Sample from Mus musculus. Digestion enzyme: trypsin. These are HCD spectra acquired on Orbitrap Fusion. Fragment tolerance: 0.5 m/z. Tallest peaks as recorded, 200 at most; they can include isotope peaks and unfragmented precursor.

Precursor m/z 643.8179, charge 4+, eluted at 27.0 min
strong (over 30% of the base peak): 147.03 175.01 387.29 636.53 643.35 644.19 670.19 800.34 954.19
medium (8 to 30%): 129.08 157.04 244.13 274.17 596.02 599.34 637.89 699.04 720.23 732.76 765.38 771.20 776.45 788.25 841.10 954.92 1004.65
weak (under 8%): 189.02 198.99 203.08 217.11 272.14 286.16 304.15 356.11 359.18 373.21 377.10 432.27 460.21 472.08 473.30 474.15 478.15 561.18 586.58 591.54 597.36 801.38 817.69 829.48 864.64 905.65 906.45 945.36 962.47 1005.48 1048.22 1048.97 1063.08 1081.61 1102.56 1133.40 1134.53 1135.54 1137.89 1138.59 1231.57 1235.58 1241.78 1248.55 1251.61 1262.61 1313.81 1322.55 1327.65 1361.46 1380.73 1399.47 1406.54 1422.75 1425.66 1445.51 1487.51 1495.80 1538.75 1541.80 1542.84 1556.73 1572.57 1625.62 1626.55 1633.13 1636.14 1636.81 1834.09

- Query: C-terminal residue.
  Arginine (R)

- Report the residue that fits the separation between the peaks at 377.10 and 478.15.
  Gap 101.05: threonine (T), residue mass 101.05.

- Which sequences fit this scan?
  SSSDTSTPEELKVHEGDLRTEVR - high

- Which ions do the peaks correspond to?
  147.03,a2+
157.04,b2-H2O+ or y1-H2O+
175.01,y1+ or b2+
244.13,b3-H2O+
274.17,y2+
359.18,b4-H2O+
377.10,b4+
387.29,y6++
460.21,b5-H2O+
473.30,y8++
478.15,b5+
561.18,y14+++
636.53,y16+++
670.19,y17+++
699.04,y18+++
720.23,y12++
732.76,y19+++
765.38,y20-H2O+++ or y20-NH3+++
771.20,y20+++
776.45,y13++
800.34,y21+++ or b22+++
841.10,y14++
905.65,y15++
954.19,y16++
1004.65,y17++
1048.22,y18++
1134.53,b11+
1135.54,b11+ 13C

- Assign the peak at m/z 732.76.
  Assignment for m/z 732.76: y19+++, i.e. the last 19 residues (TSTPEELKVHEGDLRTEVR), charge 3+.

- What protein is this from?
  BTB/POZ domain-containing protein 8 (Btbd8, D3YUB6), residues 1260 to 1282 (shared; other genes: 1).

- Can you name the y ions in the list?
  y2, y6, y8, y12, y13, y14, y15, y16, y17, y18, y19 and y20.

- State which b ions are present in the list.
  b4, b5 and b11.